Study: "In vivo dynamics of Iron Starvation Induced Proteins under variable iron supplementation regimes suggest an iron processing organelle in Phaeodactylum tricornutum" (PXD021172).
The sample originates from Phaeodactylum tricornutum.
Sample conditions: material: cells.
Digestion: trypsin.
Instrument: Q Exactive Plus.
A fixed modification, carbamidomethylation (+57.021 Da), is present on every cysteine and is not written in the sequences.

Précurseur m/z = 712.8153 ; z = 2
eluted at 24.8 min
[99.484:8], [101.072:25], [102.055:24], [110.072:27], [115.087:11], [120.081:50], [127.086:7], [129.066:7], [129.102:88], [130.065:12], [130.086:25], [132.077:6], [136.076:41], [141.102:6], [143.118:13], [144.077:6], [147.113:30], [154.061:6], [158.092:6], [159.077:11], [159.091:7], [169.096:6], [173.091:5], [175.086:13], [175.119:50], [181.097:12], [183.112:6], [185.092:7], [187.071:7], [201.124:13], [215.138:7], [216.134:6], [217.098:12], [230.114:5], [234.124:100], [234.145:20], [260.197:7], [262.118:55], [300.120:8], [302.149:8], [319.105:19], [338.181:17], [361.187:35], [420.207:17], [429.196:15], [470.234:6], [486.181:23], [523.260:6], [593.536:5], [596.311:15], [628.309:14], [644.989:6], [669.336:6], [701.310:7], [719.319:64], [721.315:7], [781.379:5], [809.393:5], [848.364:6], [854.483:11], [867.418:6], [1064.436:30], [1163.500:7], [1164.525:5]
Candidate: NFVSEEPSDADSK
Certainty: 0.99
Also possible: -
Chemical formula: C59H89N15O26
Theoretical neutral mass: 1423.6103 Da
Intensity explained: 56%
Protein: Uncharacterized protein (PTTT1_LOCUS11154, A0A8J9SYL6)
Location: 1127-1139
Organism: Phaeodactylum tricornutum
Neutral mass: 1423.616 Da
Residues the ladder does not order: N1-F2, S4-E5, P7-D9, A10-D11
Peak identities:
ion	m/z
a2	234.124
y1-H2O	129.102
y7	719.319
b2	262.118
immonium F	120.081
b3	361.187
y1	147.113
y10	1064.436
y1-NH3	130.086
immonium E	102.055
internal PSDAD	486.181
y2	234.145
y4	420.207
internal DA-CO	159.077
internal PSD	300.120
y11	1163.500
internal DA	187.071
internal PS	185.092
y7-H2O	701.310
y2-H2O	216.134
y8	848.364